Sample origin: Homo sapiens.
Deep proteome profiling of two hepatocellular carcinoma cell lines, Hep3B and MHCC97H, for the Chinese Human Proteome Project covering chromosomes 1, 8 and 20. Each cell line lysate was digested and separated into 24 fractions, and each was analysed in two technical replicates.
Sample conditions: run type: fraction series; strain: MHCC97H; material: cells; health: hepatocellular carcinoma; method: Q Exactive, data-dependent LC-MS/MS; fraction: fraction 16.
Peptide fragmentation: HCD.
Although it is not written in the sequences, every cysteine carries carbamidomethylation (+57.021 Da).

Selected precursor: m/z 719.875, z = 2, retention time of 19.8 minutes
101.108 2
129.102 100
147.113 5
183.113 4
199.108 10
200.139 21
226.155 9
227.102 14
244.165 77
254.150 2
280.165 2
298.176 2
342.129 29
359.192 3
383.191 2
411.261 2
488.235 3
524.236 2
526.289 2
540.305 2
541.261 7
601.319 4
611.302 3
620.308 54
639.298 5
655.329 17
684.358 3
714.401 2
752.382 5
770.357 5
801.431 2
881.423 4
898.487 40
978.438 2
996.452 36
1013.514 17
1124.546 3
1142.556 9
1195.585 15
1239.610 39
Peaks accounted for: 101.108 -> imm(K); 129.102 -> y1-H2O+; 147.113 -> y1+; 183.113 -> b2-NH3+; 199.108 -> internal-PE-CO; 200.139 -> b2+; 226.155 -> y2-H2O+; 227.102 -> internal-PE; 244.165 -> y2+; 280.165 -> b3-NH3+; 298.176 -> internal-PSL; 342.129 -> internal-PED; 359.192 -> y3+; 411.261 -> internal-PSLL; 488.235 -> y4+; 524.236 -> b5-NH3+; 540.305 -> internal-PSLLE; 541.261 -> b5+; 601.319 -> y5+; 611.302 -> y11-H2O++; 620.308 -> y11++; 639.298 -> internal-PEDPSL; 655.329 -> internal-PSLLED; 684.358 -> y12++; 714.401 -> y6+; 801.431 -> y7+; 898.487 -> y8+; 1013.514 -> y9+; 1124.546 -> y10-H2O+; 1142.556 -> y10+; 1195.585 -> b11+; 1239.610 -> y11+
Top candidate: AKPEDPSLLEDPK (0.99)
Mods: none
Elemental formula: C63H103N15O23
Theoretical neutral mass: 1437.7351 Da
Explained intensity: 89%
Observed mass: 1437.735 Da
Order not fixed by the main ion series: none